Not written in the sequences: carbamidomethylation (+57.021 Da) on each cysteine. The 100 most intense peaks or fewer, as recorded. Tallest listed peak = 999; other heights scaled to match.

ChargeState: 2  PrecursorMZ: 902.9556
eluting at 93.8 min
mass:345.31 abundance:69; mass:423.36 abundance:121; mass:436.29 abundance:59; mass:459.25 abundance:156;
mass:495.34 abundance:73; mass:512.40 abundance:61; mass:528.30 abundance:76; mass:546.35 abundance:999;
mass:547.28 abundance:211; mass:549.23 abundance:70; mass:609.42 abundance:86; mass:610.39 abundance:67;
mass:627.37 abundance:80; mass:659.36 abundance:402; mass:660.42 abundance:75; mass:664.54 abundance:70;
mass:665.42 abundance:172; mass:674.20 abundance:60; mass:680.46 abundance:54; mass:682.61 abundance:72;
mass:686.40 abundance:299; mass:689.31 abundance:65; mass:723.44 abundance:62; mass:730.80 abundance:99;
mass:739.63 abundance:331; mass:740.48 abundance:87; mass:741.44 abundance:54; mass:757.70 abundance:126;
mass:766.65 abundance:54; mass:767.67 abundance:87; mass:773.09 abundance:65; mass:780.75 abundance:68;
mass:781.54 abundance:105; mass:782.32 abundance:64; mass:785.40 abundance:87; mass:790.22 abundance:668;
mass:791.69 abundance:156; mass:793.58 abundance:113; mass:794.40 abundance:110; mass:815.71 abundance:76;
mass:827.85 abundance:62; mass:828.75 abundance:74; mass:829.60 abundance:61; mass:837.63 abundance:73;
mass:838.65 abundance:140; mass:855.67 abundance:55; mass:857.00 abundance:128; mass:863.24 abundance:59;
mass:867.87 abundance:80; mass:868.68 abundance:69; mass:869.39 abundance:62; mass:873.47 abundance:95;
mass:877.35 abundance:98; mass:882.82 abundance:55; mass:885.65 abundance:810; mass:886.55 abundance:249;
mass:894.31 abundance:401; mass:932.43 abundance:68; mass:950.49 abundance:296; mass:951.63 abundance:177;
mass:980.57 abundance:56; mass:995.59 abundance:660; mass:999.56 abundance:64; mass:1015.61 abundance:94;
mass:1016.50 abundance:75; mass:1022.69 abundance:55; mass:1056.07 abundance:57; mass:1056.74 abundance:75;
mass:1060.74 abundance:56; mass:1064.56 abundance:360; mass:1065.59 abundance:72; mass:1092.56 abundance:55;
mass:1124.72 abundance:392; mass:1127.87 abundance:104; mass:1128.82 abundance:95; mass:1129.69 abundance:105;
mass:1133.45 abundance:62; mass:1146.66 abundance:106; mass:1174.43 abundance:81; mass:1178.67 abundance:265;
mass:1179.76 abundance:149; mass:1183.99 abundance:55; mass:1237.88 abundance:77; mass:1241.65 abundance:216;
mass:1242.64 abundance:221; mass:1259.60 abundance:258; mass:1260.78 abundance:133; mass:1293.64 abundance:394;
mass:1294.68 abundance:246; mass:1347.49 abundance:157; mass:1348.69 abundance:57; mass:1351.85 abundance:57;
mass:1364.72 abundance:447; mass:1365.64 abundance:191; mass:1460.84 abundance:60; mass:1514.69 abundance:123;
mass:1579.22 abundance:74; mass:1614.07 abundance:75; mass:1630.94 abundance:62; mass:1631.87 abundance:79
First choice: LITIADNNCMISNAVR - almost certain
Elemental formula: C74H129N23O25S2 | Monoisotopic mass: 1803.8971 Da | Mass error: -0.3 ppm | Share of listed intensity explained: 53% | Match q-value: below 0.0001 | Taxon: Staphylococcus aureus | Observed mass: 1803.897 Da | Stretches of unproven order: L1-T3, A14-V15
Assignments: 345.31 y3 | 423.36 b4-H2O | 459.25 y4 | 512.40 b5 | 528.30 y5-H2O | 546.35 y5 | 547.28 y5 isotope | 609.42 b6-H2O | 627.37 b6 | 659.36 y6 | 660.42 y6 isotope | 723.44 b7-H2O | 739.63 y13++ | 790.22 y7 or y14++ | 855.67 b8 | 894.31 p-H2O++ | 932.43 y8-H2O | 950.49 y8 | 951.63 y8 isotope | 1015.61 b9 | 1016.50 b9 isotope | 1064.56 y9 | 1065.59 y9 isotope | 1129.69 b10-NH3 | 1146.66 b10 | 1178.67 y10 | 1179.76 y10 isotope | 1241.65 b11-H2O | 1242.64 b11-NH3 | 1259.60 b11 | 1260.78 b11 isotope | 1293.64 y11 | 1294.68 y11 isotope | 1364.72 y12 | 1365.64 y12 isotope | 1514.69 b14-NH3 | 1630.94 b15

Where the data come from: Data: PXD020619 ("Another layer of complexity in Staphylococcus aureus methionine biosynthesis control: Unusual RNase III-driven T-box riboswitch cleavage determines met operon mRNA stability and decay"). The sample was taken from Staphylococcus aureus subsp. aureus str. Newman. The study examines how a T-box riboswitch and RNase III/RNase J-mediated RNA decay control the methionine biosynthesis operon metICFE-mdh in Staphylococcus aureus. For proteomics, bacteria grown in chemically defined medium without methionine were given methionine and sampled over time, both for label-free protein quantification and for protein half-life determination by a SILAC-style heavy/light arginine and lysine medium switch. Digestion protease: trypsin. How were the ions fragmented? By CID. Fragment tolerance: 0.5 m/z.